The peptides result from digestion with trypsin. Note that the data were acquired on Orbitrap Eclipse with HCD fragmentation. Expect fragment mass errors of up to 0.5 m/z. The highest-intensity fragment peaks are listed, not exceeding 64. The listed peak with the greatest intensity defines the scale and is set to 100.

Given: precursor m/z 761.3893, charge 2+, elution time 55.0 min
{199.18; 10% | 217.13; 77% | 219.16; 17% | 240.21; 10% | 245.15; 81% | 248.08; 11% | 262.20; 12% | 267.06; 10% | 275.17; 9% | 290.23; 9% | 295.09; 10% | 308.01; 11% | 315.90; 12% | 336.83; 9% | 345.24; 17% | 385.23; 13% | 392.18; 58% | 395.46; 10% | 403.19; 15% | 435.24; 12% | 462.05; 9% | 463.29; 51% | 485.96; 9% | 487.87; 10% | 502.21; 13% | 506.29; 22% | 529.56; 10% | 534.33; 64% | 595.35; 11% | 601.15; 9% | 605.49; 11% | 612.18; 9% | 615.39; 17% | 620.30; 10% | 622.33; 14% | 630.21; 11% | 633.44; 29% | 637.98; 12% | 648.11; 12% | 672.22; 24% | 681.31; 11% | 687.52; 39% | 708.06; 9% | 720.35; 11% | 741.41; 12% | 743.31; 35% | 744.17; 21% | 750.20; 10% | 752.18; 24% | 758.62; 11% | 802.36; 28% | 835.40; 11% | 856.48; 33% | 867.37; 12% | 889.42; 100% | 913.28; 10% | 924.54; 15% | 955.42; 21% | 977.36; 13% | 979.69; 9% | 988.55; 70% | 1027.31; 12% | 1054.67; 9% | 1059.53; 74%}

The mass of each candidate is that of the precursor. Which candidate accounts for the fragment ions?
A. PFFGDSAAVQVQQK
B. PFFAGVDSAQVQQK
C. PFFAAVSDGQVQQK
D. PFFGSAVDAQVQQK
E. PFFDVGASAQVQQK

C; PFFAAVSDGQVQQK. Series b and y, matched ions: 6 for A, 8 for B, 16 for C, 6 for D and 6 for E.

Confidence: 99%
Annotated peaks: 217.13 [a2] | 245.15 [b2] | 275.17 [y2] | 385.23 [y3-18] | 392.18 [b3] | 403.19 [y3] | 435.24 [a4] | 463.29 [b4] | 502.21 [y4] | 506.29 [a5] | 534.33 [b5] | 615.39 [b6-18] | 633.44 [b6] | 687.52 [y6] | 720.35 [b7] | 802.36 [y7] | 835.40 [b8] | 889.42 [y8] | 988.55 [y9] | 1059.53 [y10]